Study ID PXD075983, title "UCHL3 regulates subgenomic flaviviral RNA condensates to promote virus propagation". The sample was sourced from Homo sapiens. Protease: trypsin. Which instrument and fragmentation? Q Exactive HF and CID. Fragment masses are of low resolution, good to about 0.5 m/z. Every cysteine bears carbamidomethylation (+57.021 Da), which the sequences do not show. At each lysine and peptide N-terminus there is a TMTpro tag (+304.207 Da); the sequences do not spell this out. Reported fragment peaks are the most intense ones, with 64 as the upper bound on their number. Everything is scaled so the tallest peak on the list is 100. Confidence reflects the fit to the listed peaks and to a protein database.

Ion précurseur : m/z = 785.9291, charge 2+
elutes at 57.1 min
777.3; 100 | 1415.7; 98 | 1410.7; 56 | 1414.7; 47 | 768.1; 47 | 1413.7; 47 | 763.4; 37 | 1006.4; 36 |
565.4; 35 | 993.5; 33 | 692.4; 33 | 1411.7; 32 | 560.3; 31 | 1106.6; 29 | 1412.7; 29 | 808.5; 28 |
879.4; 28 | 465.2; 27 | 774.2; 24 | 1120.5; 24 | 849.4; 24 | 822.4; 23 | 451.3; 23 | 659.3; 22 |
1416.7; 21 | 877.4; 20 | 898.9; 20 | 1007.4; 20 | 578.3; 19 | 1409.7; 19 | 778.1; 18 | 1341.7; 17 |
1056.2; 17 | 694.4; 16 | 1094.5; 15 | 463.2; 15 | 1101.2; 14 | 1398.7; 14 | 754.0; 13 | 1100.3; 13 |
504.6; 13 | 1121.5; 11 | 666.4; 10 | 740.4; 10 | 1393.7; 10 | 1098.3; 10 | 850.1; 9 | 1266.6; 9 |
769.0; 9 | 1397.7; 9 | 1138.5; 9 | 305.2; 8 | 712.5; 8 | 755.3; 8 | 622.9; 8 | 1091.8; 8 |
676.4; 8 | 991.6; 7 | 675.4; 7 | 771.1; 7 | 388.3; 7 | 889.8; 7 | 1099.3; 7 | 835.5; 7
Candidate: CLNANENK
Reliability: 99%
Runners-up: n/a
Mods: only the fixed ones | Chemical formula: C53[13C]14H113N15[15N]4O21S | Share of listed intensity explained: 41% | Bond coverage: 7 of 7 | Termini: one end was not made by the enzyme
Annotated peaks:
y1	451.3
y2	565.4
y3	694.4
y4	808.5
y5	879.4
y6	993.5
y7	1106.6
b1	465.2
b2	578.3
b3	692.4
b4	763.4
b5	877.4
b6	1006.4
b7	1120.5
y3-H2O	676.4
b2-H2O	560.3
b3-NH3	675.4
precursor-H2O++	777.3
b6 M+1	1007.4
b7 M+1	1121.5